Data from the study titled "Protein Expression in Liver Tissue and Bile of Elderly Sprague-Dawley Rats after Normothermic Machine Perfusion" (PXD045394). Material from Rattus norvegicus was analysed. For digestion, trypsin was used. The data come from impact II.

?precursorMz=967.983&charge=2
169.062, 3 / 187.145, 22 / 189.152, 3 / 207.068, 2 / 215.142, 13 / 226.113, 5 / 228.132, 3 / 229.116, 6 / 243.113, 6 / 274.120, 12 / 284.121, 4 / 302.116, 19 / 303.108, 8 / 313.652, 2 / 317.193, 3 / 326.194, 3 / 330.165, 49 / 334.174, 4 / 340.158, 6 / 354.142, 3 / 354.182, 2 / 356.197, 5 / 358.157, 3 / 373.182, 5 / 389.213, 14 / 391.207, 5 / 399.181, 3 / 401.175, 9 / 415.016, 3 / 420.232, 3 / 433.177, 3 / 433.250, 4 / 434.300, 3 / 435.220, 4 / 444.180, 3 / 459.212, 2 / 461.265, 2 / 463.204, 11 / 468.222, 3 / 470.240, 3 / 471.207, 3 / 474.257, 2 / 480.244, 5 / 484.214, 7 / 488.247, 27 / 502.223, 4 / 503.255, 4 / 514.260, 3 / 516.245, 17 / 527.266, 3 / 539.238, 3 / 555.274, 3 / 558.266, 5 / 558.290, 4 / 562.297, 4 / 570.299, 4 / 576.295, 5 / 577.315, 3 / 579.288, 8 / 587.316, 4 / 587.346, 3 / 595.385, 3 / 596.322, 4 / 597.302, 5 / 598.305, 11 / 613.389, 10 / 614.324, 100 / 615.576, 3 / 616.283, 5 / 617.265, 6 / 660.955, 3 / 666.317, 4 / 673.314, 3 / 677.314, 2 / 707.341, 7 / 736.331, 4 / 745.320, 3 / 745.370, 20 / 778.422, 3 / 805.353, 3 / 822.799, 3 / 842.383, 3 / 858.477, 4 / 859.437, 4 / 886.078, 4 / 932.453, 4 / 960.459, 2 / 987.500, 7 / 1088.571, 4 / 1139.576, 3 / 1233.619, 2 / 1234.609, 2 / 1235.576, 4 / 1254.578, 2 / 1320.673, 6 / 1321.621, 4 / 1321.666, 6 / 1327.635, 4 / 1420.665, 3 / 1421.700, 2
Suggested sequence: TIDWVSFVEIMPQNQK (99%)
Matched intensity: 41% | Bonds covered: 9 of 15 | Order taken from the database: T1-I2, F7-V8, E9-I10, P12-Q13, N14-K16
What each peak is: 187.145 (a2), 215.142 (b2), 330.165 (b3), 334.174 (int(VSF)), 389.213 (y3), 468.222 (int(PQNQ)), 516.245 (b4), 597.302 (b5-H2O), 614.324 (y5), 745.370 (y6), 987.500 (y8), 1233.619 (y10), 1320.673 (y11), 1321.666 (b11)